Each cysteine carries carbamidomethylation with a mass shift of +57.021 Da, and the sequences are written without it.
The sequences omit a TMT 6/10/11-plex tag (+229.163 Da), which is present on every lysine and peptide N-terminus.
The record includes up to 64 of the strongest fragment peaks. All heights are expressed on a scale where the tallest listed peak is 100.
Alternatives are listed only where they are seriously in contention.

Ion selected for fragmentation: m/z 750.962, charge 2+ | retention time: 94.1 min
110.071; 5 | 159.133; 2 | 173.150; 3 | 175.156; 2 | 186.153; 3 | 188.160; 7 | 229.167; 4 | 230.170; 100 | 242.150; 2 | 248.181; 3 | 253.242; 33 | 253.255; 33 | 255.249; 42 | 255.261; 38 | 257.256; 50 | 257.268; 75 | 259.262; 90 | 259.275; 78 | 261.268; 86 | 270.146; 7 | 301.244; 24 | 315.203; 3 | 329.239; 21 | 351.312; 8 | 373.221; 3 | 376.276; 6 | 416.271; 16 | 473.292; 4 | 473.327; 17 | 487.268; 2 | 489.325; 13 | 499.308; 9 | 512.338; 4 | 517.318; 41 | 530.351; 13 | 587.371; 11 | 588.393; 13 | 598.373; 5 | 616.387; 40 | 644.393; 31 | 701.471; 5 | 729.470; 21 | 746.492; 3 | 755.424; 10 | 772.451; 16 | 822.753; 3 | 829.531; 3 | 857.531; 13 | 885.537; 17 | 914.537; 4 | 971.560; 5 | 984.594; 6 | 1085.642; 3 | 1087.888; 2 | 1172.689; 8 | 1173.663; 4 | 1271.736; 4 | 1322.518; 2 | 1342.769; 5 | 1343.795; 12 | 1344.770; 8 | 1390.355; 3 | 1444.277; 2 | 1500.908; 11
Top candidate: VSTVIQGGGPK (confidence 99%)
Theoretical neutral mass: 1499.9077 Da; Explained intensity: 41%; Cleavages seen: 10 of 10; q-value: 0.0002; Taxon: Mytilus galloprovincialis; Precursor neutral mass: 1499.909 Da
Identified fragments:
* 376.276 = y1+ +K
* 473.327 = y2+ +P
* 530.351 = y3+ +G
* 587.371 = y4+ +G
* 644.393 = y5+ +G
* 772.451 = y6+ +Q
* 885.537 = y7+ +I
* 1172.689 = y10+ +STV
* 329.239 = b1+ +V
* 416.271 = b2+ +S
* 517.318 = b3+ +T
* 616.387 = b4+ +V
* 729.470 = b5+ +I
* 857.531 = b6+ +Q
* 512.338 = y3-H2O+
* 755.424 = y6-NH3+
* 499.308 = b3-H2O+
* 598.373 = b4-H2O+
* 301.244 = a1+
* 489.325 = a3+
* 588.393 = a4+
* 829.531 = a6+
* 1500.908 = prec+
* 230.170 = whole tag

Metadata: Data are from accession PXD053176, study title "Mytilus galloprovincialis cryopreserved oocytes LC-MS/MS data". Sample: Mytilus galloprovincialis. The sample: material: oocytes; multiplexed conditions: seawater control, DMSO 1.5 M, ethylene glycol 1.5 M, each cryoprotectant with flash freezing or monitored slow freezing; fraction: 6. Enzyme used for proteolysis: trypsin. For these measurements the instrument was LTQ Orbitrap Elite.